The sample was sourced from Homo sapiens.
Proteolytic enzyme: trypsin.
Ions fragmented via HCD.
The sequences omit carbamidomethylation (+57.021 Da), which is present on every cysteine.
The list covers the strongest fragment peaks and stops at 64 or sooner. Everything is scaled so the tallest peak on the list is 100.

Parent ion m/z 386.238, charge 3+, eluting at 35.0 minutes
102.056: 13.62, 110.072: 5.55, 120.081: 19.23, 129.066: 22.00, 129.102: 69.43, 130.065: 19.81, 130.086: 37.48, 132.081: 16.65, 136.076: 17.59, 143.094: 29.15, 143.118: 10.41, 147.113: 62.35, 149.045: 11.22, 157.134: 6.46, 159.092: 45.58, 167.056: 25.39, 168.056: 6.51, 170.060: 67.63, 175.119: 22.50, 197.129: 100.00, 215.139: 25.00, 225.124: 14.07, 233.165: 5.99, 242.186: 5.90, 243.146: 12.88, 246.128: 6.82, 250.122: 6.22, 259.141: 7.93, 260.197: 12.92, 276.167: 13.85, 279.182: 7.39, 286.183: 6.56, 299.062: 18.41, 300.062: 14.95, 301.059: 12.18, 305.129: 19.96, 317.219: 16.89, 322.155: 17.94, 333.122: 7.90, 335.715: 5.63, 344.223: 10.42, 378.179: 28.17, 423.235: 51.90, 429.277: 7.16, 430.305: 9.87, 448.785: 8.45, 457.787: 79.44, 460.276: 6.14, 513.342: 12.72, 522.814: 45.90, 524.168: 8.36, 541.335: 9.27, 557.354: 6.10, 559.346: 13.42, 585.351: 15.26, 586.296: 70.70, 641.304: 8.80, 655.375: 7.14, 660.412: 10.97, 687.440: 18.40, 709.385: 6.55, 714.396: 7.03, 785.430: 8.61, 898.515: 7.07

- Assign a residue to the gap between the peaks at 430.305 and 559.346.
  Peak-to-peak difference 129.041; matches glutamate (E), residue mass 129.043.

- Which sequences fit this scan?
  EIGGIKELGIK
Probability: 0.99
Could also be: nothing close

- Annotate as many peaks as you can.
  - 102.056: a1
- 129.102: y1-H2O
- 130.086: y1-NH3
- 147.113: y1
- 215.139: a2
- 225.124: b2-H2O
- 242.186: y2-H2O
- 260.197: y2
- 317.219: y3
- 344.223: y6++
- 429.277: y8++
- 430.305: y4
- 448.785: y9-H2O++
- 457.787: y9++
- 541.335: y5-H2O
- 559.346: y5
- 687.440: y6
- 709.385: b7-H2O

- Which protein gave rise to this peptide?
  Zinc finger FYVE domain-containing protein 16 (ZFYVE16, Q7Z3T8), residues 200 to 210.

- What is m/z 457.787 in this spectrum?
  The peak at m/z 457.787 comes from y9++, that is, the last 9 residues (GGIKELGIK), charge 2+.

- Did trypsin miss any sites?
  Yes, 1; the enzyme did not cut after K6.